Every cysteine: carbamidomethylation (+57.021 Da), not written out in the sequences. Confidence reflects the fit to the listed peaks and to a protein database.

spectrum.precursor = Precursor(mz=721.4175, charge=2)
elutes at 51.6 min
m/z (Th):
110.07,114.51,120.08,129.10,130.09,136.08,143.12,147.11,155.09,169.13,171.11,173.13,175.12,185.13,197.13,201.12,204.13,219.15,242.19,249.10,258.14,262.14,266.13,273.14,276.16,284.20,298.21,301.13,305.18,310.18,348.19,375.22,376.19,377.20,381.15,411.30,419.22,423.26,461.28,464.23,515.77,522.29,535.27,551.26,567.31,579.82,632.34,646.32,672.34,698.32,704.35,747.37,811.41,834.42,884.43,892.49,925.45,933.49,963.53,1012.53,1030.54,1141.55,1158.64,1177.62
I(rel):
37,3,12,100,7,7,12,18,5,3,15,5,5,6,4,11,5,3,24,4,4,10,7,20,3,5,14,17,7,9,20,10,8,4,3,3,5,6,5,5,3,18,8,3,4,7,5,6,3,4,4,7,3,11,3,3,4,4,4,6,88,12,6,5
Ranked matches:
  GILKPVIGEASTEK	near certain, 99%
Molecular formula: C64H112N16O21 | Monoisotopic mass: 1440.8188 Da | Bonds covered: 10 of 13 | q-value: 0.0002 | Neutral mass: 1440.820 Da | Specificity: one end was not made by the enzyme
Peaks accounted for:
  129.10 y(1)-H2O
  130.09 y(1)-NH3
  143.12 a(2)
  147.11 y(1)
  171.11 b(2)
  258.14 y(2)-H2O
  276.16 y(2)
  284.20 b(3)
  377.20 y(3)
  464.23 y(4)
  515.77 y(10)++
  535.27 y(5)
  567.31 internal-PVIGEA
  579.82 y(11)++
  834.42 y(8)
  933.49 y(9)
  1012.53 y(10)-H2O
  1030.54 y(10)
  1158.64 y(11)

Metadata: Cleaved with trypsin. Mass spectrometer: Orbitrap Exploris 480. Fragmentation method: HCD.